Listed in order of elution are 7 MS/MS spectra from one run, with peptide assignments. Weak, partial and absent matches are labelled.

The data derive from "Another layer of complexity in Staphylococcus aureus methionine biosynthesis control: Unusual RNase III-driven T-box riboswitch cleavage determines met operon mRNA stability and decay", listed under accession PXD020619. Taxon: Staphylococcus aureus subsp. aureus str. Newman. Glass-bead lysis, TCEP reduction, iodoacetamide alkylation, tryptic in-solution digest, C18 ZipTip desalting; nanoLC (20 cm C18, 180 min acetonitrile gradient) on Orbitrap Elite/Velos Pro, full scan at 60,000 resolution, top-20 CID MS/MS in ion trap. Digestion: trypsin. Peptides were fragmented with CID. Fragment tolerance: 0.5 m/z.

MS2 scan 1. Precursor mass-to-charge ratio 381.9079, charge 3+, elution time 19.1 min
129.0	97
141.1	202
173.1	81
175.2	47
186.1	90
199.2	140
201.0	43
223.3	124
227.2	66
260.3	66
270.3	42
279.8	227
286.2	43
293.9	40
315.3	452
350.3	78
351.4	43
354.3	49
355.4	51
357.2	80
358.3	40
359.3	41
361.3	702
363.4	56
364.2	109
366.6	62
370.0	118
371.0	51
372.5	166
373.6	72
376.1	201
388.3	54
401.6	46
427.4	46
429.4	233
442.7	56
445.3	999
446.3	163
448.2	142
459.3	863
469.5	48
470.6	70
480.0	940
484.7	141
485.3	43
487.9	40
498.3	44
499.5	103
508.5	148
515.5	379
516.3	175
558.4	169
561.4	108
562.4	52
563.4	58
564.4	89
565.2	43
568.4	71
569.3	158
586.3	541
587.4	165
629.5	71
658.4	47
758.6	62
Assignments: 388.3 y(3), 445.3 y(4), 223.3 y(4)(2+), 558.4 y(5), 279.8 y(5)(2+), 629.5 y(6), 315.3 y(6)(2+), 758.6 y(7), 429.4 y(8)(2+), 480.0 y(9)(2+), 186.1 b(1), 586.3 b(5), 293.9 b(5)(2+), 350.3 b(6)(2+), 499.5 b(9)(2+), 129.0 y(1)-18, 498.3 b(4)-17, 376.1 parent-18(3+), 446.3 y(4) isotope, 587.4 b(5) isotope
Leading candidate: (cam)-KTVEALGLKK
Estimated confidence: possible, 50%
Other contenders: K(cam)TVEALGLKK [unlikely, 20%]; none of these [unlikely, 30%]
The doubt is over which residue is modified.

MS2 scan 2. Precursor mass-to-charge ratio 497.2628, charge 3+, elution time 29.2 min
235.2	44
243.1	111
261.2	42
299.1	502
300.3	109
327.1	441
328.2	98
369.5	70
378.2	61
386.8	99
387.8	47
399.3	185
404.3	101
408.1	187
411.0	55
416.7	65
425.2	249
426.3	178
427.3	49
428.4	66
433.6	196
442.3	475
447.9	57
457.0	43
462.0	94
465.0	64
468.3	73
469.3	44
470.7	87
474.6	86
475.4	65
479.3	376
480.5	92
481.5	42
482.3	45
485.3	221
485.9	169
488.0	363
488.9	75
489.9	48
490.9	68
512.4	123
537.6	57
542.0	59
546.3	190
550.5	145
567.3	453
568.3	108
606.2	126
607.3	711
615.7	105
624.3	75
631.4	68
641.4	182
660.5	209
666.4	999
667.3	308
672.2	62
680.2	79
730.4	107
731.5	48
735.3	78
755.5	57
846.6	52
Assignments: 261.2 y(2), 408.1 y(3), 479.3 y(4), 550.5 y(5), 607.3 y(6), 735.3 y(7), 425.2 y(8)(2+), 546.3 y(10)(2+), 243.1 b(2), 399.3 b(4), 512.4 b(5), 641.4 b(6), 755.5 b(7), 442.3 b(8)(2+), 470.7 b(9)(2+), 542.0 b(11)(2+), 462.0 b(9)-18(2+), 480.5 y(4) isotope
Leading candidate: (cam)-GKGVLENQGAAFNK
Estimated confidence: possible, 50%
Other contenders: GK(cam)GVLENQGAAFNK [unlikely, 20%]; none of these [unlikely, 30%]
The doubt is over which residue is modified.

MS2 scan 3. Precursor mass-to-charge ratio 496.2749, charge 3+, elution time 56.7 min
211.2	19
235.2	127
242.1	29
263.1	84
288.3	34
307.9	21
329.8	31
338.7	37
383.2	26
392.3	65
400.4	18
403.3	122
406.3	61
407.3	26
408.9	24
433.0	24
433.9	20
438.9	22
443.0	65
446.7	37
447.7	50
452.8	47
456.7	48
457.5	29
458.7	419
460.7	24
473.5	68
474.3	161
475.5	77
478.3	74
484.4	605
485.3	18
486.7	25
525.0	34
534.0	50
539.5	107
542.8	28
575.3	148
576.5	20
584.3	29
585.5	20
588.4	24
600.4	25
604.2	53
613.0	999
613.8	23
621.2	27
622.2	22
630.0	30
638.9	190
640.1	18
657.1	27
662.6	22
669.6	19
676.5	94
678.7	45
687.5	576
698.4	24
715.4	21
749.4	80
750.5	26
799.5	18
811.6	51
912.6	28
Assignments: 403.3 y(3), 474.3 y(4), 575.3 y(5), 676.5 y(6), 588.4 y(10)(2+), 638.9 y(11)(2+), 687.5 y(12)(2+), 458.7 y(12)(3+), 211.2 b(2), 698.4 b(6), 811.6 b(7), 406.3 b(7)(2+), 912.6 b(8), 456.7 b(8)(2+), 576.5 y(5) isotope
Leading candidate: IPTKEEITTAIN(deam)R
Estimated confidence: confident, 98%

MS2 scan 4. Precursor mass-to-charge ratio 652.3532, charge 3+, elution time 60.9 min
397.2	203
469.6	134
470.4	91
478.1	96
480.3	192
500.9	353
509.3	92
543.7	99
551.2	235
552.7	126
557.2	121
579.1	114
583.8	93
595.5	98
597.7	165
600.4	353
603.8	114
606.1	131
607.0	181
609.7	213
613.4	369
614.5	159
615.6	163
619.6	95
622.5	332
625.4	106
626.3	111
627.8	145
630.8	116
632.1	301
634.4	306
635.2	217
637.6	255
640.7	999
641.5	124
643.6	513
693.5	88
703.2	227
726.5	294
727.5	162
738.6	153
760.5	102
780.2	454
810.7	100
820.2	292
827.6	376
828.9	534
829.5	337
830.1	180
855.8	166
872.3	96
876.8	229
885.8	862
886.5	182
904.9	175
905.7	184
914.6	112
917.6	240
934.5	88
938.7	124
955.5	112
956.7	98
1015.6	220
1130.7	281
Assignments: 397.2 y(3), 613.4 y(5), 726.5 y(6), 827.6 y(7), 955.5 y(8), 828.9 y(14)(2+), 885.8 y(15)(2+), 643.6 b(5), 500.9 b(8)(2+), 615.6 b(10)(2+), 780.2 b(13)(2+), 625.4 b(5)-18, 614.5 y(5) isotope, 727.5 y(6) isotope
Leading candidate: (cam)-KISKEELDQTLTDLHK
Estimated confidence: possible, 60%
Other contenders: K(cam)ISKEELDQTLTDLHK [unlikely, 10%]; none of these [unlikely, 30%]
The doubt is over which residue is modified.

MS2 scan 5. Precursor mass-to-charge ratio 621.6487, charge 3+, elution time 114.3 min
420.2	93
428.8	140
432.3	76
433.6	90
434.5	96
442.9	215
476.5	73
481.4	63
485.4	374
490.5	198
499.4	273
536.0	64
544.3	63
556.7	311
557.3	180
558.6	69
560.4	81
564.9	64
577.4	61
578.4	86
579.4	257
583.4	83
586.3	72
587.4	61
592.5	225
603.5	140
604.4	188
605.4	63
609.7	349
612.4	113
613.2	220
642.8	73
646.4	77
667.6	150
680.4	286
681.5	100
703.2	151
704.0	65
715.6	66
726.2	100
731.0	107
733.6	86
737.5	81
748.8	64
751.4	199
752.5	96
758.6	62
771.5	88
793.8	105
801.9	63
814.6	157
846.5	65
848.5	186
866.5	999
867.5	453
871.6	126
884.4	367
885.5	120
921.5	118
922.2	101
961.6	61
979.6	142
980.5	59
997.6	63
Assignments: 432.3 y(4), 579.4 y(5), 680.4 y(6), 751.4 y(7), 866.5 y(8), 979.6 y(9), 884.4 b(7), 442.9 b(7)(2+), 997.6 b(8), 499.4 b(8)(2+), 556.7 b(9)(2+), 592.5 b(10)(2+), 642.8 b(11)(2+), 583.4 b(10)-18(2+), 490.5 y(9)(2+) or b(8)-18(2+), 681.5 y(6) isotope, 752.5 y(7) isotope, 867.5 y(8) isotope, 885.5 b(7) isotope, 980.5 y(9) isotope
Leading candidate: LN(deam)HQQDFIDATFTALK
Estimated confidence: possible, 40%
Other contenders: LNHQQ(deam)DFIDATFTALK [unlikely, 25%]; LNHQ(deam)QDFIDATFTALK [unlikely, 20%]; none of these [unlikely, 15%]
The doubt is over which residue is modified.

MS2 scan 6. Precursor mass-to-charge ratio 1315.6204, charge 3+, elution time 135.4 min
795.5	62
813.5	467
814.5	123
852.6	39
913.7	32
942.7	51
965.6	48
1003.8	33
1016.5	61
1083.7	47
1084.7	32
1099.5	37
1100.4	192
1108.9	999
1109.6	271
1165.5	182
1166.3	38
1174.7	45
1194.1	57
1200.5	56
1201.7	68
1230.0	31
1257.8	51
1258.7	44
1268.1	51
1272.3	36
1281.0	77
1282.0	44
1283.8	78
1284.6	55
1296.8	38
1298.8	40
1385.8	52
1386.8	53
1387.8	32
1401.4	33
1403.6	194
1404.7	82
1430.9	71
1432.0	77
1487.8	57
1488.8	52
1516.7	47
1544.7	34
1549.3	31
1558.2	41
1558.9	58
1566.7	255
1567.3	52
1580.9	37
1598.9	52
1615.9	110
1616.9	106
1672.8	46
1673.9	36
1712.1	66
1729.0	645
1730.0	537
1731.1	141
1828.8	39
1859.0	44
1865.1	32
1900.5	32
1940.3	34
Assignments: 813.5 y(7), 942.7 y(8), 1558.9 y(13), 1859.0 y(16), 1108.9 y(19)(2+), 1165.5 y(20)(2+), 1432.0 y(26)(2+), 1083.7 b(10), 1283.8 b(12), 1430.9 b(13), 1487.8 b(14), 1615.9 b(16), 1729.0 b(17), 913.7 b(18)(2+), 1194.1 b(23)(2+), 1566.7 b(29)(2+), 795.5 y(7)-18, 1598.9 b(16)-17, 1100.4 y(19)-18(2+) or y(19)-17(2+), 814.5 y(7) isotope, 1084.7 b(10) isotope, 1284.6 b(12) isotope, 1488.8 b(14) isotope, 1616.9 b(16) isotope, 1730.0 b(17) isotope
Leading candidate: KASQTNNPLESLFGGAIPNFGQN(deam)NEDEEEPPTEEIK
Estimated confidence: unlikely, 35%
Other contenders: KASQTNNPLESLFGGAIPNFGQ(deam)NNEDEEEPPTEEIK [unlikely, 30%]; KASQTNNPLESLFGGAIPN(deam)FGQNNEDEEEPPTEEIK [unlikely, 10%]; KASQTNNPLESLFGGAIPNFGQNN(deam)EDEEEPPTEEIK [unlikely, 5%]; none of these [unlikely, 20%]
The doubt is over which residue is modified.

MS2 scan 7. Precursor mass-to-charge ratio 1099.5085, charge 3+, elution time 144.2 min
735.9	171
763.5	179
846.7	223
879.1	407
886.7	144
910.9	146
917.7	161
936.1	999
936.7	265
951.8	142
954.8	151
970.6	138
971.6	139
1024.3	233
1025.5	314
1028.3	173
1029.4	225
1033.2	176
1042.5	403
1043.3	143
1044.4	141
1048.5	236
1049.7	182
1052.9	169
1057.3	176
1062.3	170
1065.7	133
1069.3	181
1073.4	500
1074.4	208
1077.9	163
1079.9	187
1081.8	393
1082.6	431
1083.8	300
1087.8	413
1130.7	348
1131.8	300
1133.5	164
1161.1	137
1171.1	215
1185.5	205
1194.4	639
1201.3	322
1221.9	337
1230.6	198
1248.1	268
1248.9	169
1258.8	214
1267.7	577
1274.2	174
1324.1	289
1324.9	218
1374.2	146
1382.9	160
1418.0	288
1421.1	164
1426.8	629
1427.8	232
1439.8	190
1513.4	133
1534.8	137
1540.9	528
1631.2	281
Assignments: 846.7 y(8), 917.7 y(9), 1087.8 y(11), 1418.0 y(14), 879.1 y(17)(2+), 936.1 y(18)(2+), 1028.3 y(20)(2+), 1194.4 y(23)(2+), 1267.7 y(24)(2+), 763.5 b(6), 1082.6 b(9), 1426.8 b(12), 1540.9 b(13), 1382.9 b(25)(2+), 1427.8 b(12) isotope
Leading candidate: (cam)-GDEQYIFGDC(cam)AINPELDSQGLAEIAVESAK
Estimated confidence: unlikely, 35%
Other contenders: none of these [likely, 65%]